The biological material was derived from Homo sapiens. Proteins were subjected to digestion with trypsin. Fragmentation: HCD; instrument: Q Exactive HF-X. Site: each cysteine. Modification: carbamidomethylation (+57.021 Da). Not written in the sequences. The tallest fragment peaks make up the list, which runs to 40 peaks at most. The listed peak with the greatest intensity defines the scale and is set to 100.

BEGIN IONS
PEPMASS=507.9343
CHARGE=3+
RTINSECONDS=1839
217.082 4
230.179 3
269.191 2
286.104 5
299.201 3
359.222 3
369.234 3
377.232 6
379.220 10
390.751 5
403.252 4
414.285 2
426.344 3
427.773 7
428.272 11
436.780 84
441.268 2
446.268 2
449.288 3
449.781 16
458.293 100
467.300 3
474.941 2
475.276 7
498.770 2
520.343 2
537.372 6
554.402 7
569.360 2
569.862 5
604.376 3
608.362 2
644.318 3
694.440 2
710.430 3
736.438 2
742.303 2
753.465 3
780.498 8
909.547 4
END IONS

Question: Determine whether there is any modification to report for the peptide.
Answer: Yes, it carries phosphorylation on S3, a SILAC label on K5, a heavy SILAC label on R11 and a SILAC label on K12.

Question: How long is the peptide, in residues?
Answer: 12 residues.

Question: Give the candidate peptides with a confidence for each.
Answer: SES[+79.9663]PK[+4.0251]EPEQLR[+6.0201]K[+4.0251] 98%

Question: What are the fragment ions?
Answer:
217.082,b2
269.191,y4-NH3 2+
286.104,b3-H3PO4
390.751,y6 2+
426.344,y3
446.268,y7-H2O 2+
475.276,parent-H3PO4 3+
537.372,y4-NH3
554.402,y4
569.862,y9 2+
604.376,y10-H3PO4 2+
644.318,b6-H3PO4
742.303,b6
780.498,y6
909.547,y7